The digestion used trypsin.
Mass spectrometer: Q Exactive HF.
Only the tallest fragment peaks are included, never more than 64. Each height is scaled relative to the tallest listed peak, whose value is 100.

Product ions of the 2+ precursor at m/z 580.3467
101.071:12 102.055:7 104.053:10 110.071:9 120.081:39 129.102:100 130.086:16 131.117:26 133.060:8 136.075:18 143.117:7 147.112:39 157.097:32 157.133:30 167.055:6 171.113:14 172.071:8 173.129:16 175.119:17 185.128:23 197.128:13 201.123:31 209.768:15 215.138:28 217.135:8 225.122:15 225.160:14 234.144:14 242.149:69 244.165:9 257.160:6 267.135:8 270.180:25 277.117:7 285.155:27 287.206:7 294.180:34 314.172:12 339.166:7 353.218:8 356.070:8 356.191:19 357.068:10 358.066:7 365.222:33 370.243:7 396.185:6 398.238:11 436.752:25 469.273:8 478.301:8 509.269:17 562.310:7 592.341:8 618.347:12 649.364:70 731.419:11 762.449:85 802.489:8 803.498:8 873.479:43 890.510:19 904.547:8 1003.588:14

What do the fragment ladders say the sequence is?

Taking the precursor at m/z 580.3467 with its charge of 2+, we get a neutral mass of 1158.679 Da.

Stepping through the y ions from the C-terminus, beginning from water plus a proton (19.018):
y1 147.112: +128.094 = K
y2 294.180: +147.068 = F
y4 478.301: +184.121 = a gap that fits A + L/I (order open)
y5 592.341: +114.040 = N
y6 649.364: +57.023 = G
y7 762.449: +113.085 = L/I
y8 890.510: +128.061 = Q
y9 1003.588: +113.078 = L/I
Last y ion to whole peptide (MH+): 156.10 = a gap that fits R, or G + V (order open)

b ions: N-terminus first, starting mass one proton (1.007):
b? 157.097: +156.090 = a gap that fits R, or G + V (order open)
b? 270.180: +113.083 = L/I
b? 398.238: +128.058 = Q

The steps fix (156.090 Da)LQLGN(184.121 Da)FK, where a mass stands for residues that they leave open. I and L are not distinguished.

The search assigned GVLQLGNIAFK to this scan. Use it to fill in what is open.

The gap of 156.090 is GV, calculated 156.090.
The gap of 184.121 is IA, calculated 184.121.
Peptide mass: 1158.676 Da (calculated).

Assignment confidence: 99%
Identified fragments: 101.071 immonium Q, 120.081 immonium F, 129.102 a2+, 130.086 y1-NH3+, 143.117 LG-CO internal, 147.112 y1+, 157.097 b2+, 157.133 IA-CO internal, 171.113 LG internal, 172.071 GN internal, 185.128 IA internal, 242.149 LQ internal, 270.180 b3+, 285.155 LGN internal, 294.180 y2+, 356.191 GNIA internal, 370.243 a4+, 398.238 b4+, 478.301 y4+, 592.341 y5+, 649.364 y6+, 762.449 y7+, 873.479 y8-NH3+, 890.510 y8+, 1003.588 y9+